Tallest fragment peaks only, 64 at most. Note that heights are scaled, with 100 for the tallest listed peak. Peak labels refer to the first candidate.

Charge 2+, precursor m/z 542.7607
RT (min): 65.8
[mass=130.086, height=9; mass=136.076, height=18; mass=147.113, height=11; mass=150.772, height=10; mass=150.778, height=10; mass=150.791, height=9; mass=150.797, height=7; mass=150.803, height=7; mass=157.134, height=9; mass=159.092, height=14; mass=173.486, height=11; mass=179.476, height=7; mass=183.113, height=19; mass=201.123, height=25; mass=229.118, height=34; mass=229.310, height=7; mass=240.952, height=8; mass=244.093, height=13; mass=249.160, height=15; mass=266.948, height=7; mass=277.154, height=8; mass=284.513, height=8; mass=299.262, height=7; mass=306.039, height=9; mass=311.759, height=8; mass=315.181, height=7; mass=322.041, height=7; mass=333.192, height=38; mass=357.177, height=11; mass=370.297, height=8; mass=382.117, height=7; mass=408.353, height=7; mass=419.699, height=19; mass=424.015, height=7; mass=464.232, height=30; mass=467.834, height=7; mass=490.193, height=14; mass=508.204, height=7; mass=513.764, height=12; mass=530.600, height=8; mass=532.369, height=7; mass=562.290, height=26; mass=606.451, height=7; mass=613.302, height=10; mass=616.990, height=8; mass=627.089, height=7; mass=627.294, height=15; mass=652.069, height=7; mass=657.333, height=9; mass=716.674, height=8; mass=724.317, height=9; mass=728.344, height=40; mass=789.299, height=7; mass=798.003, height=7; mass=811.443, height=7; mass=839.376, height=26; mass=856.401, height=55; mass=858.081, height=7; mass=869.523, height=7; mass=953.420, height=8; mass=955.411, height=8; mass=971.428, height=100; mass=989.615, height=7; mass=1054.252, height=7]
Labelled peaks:
  971.428 y7+
  856.401 y6+
  728.344 y5+
  333.192 y2+
  229.118 b2+
  464.232 y3+
  839.376 y6-NH3+
  201.123 a2+
  419.699 y6-H2O++
  136.076 imm(Y)
  627.294 y4+
  159.092 imm(W)
  244.093 int(DQ)
  357.177 b3+
  147.113 y1+
  130.086 y1-NH3+
  953.420 y7-H2O+
  315.181 y2-H2O+
  508.204 int(DQTY)
Best hit: IDQTYMWK 0.99
Formula: C50H73N11O14S
Precursor mass error: +0.9 ppm
Backbone bonds with an ion: 7 of 7
Source protein: Acetohydroxy-acid reductoisomerase (CHLRE_10g434750v5, A8IAT4)
Residues: 386-393
Protein's organism: Chlamydomonas reinhardtii
Neutral mass: 1083.507 Da

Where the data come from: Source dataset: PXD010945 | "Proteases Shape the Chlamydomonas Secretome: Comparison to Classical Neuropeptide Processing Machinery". Biological source: Chlamydomonas reinhardtii. Recorded for this sample: material: soluble secretome of mating gametes; extract: SDS-PAGE gel slice, tryptic digest. Digestion of the proteins employed trypsin. Note that the instrument was Orbitrap Fusion.